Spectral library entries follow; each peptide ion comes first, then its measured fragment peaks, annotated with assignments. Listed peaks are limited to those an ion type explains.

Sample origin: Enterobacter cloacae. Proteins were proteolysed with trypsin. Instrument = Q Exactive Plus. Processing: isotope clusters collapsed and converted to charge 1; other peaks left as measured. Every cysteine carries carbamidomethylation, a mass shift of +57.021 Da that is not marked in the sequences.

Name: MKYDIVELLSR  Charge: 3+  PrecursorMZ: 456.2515
102.056 138 Imm-E
104.054 71 Imm-M
112.088 25 Imm-R-NH3
136.076 56 Imm-Y
158.093 39 y1-NH3
175.119 274 y1
201.124 94 internal LS
215.140 42 internal EL-CO
229.119 73 internal DI
243.135 45 internal EL
244.142 19 y2-H2O
244.664 20 y4^2
245.125 156 y2-NH3
260.144 57 b2
262.151 328 y2
269.620 29 b4^2
279.098 35 internal YD
357.227 23 y3-H2O
358.210 46 y3-NH3
375.236 553 y3
392.182 81 internal YDI
407.196 22 internal KYD
488.320 619 y4
520.281 35 internal KYDI
538.234 162 b4
599.353 260 y5-H2O
617.363 999 y5
623.320 92 a5
651.317 338 b5
716.436 116 y6
750.380 51 b6
879.426 44 b7
Certainty: almost certain, 98%

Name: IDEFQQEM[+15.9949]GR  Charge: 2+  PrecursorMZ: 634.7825
101.072 275 Imm-Q
102.056 160 Imm-E
120.081 505 Imm-F
175.120 384 y1
201.124 443 a2
229.119 999 b2
232.141 238 y2
358.160 601 b3
379.174 121 y3
392.146 111 internal DEF
444.223 148 y4-CH4SO
508.221 435 y4
572.280 348 y5-CH4SO
700.341 359 y6-CH4SO
747.306 216 y6-NH3
764.334 682 y6
847.401 465 y7-CH4SO
911.404 515 y7
976.450 202 y8-CH4SO
1040.453 153 y8
1091.478 438 y9-CH4SO
1155.475 396 y9
Certainty: almost certain, 99%

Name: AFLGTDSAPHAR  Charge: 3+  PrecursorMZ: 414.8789
86.097 631 Imm-L/I
110.072 58 Imm-H
120.081 999 Imm-F
131.082 102 internal GT-CO
141.066 66 internal GT-H2O
143.118 31 internal LG-CO
159.077 97 internal GT
171.113 89 internal LG
175.119 220 y1
191.118 884 a2
217.083 34 internal TD
219.113 340 b2
235.120 33 internal PH
240.638 144 y4^2
246.157 71 y2
256.093 96 internal GTD-H2O
274.104 40 internal GTD
361.137 29 internal GTDS
383.215 75 y3
463.242 41 y4-NH3
480.269 912 y4
551.306 250 y5
638.338 528 y6
753.365 479 y7
836.401 67 y8-H2O
854.411 141 y8
893.423 279 y9-H2O
911.433 401 y9
Certainty: almost certain, 99%

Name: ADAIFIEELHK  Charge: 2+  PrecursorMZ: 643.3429
102.056 65 Imm-E
110.072 191 Imm-H
120.081 240 Imm-F
129.103 175 y1-H2O
130.087 56 y1-NH3
147.113 95 y1
157.134 540 internal AI-CO
159.077 59 a2
185.129 184 internal AI
187.072 229 b2
230.114 68 a3
233.166 88 internal IF-CO
251.151 39 internal LH
258.110 764 b3
261.160 69 internal IF
266.162 110 y2-H2O
284.173 228 y2
300.156 48 internal DAI
343.199 163 a4
371.194 93 b4
397.257 93 y3
518.264 50 b5
519.249 65 internal FIEE
526.302 76 y4
637.330 64 y5-H2O
655.343 250 y5
768.428 284 y6
897.488 57 y7-H2O
915.497 999 y7
1028.581 143 y8
1099.621 44 y9
Certainty: almost certain, 99%

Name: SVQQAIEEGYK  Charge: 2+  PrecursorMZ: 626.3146
101.072 410 Imm-Q
129.103 178 y1-H2O
130.087 62 y1-NH3
136.076 129 Imm-Y
147.113 177 y1
157.134 95 internal AI-CO
159.113 999 a2
185.129 72 internal AI
187.108 334 b2
215.140 29 internal IE-CO
228.134 45 internal VQ
243.135 41 internal IE
257.125 145 internal QQ
310.178 80 y2
315.167 143 b3
316.113 47 internal EEG
328.163 30 internal QQA
367.199 250 y3
443.226 41 b4
478.230 50 y4-H2O
496.241 254 y4
514.259 70 b5
607.271 132 y5-H2O
738.366 379 y6
809.405 645 y7
919.451 52 y8-H2O
920.439 241 y8-NH3
937.465 370 y8
1047.512 904 y9-H2O
1048.498 318 y9-NH3
1065.518 256 y9
Certainty: almost certain, 99%

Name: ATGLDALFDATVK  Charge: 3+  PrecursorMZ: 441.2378
120.082 999 Imm-F
129.103 81 y1-H2O
130.087 63 y1-NH3
141.066 28 internal TG-H2O
143.119 148 internal GL-CO
145.098 147 a2
147.113 175 y1
155.083 25 b2-H2O
159.077 70 internal TG
171.114 88 internal GL
173.093 127 b2
187.072 69 internal DA
212.104 49 b3-H2O
235.109 48 internal FD-CO
246.182 134 y2
254.151 45 internal TGL-H2O
263.104 123 internal FD
270.110 106 internal DAT-H2O
272.162 44 internal TGL
286.141 132 internal GLD
288.120 107 internal DAT
300.156 59 internal LDA
315.205 24 a4
334.141 63 internal FDA
343.202 26 b4
347.230 110 y3
357.178 56 internal GLDA
387.188 150 internal TGLD
400.259 57 y4-H2O
418.268 316 y4
435.189 70 internal FDAT
458.226 126 b5
501.270 59 a6
511.253 222 b6-H2O
515.287 36 y5-H2O
529.265 152 b6
533.296 579 y5
624.336 47 b7-H2O
662.353 45 y6-H2O
680.364 973 y6
793.449 88 y7
864.483 33 y8
979.511 61 y9
Certainty: almost certain, 99%